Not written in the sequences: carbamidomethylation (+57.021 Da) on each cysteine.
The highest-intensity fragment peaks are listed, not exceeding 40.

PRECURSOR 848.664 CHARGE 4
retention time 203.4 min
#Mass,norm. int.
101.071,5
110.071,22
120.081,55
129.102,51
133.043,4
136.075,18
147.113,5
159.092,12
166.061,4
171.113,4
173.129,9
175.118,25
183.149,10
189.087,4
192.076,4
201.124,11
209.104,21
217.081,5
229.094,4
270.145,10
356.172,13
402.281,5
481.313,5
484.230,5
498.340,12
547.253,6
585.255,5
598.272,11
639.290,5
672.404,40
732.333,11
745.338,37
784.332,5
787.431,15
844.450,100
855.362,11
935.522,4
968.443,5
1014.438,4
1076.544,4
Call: AHFQNFPN[Deamidated]GVTDFIKSECLNNIGDSSPLIR
Estimated confidence: more likely than not
Alternative assignments: AHFQNFPNGVTDFIKSECLN[Deamidated]NIGDSSPLIR - less likely
The doubt is over which residue is modified.
Species: Homo sapiens
Fragment assignments (top candidate): 844.450 = y8, 120.081 = Imm-F, 672.404 = y6, 745.338 = b6, 175.118 = y1, 110.071 = Imm-H, 209.104 = b2, 787.431 = y7, 356.172 = b3, 498.340 = y4, 201.124 = int. VT, 598.272 = b5, 173.129 = int. VT-CO, 484.230 = b4, 481.313 = y4-NH3, 217.081 = int. TD, 585.255 = int. PN[Deamidated]GVTD, 101.071 = Imm-Q, 133.043 = Imm-C(cam), 171.113 = int. IG, 189.087 = int. TD-CO, 229.094 = int. NN, 1014.438 = b9

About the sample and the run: Sample: Homo sapiens. Digest: trypsin. Fragmentation: HCD.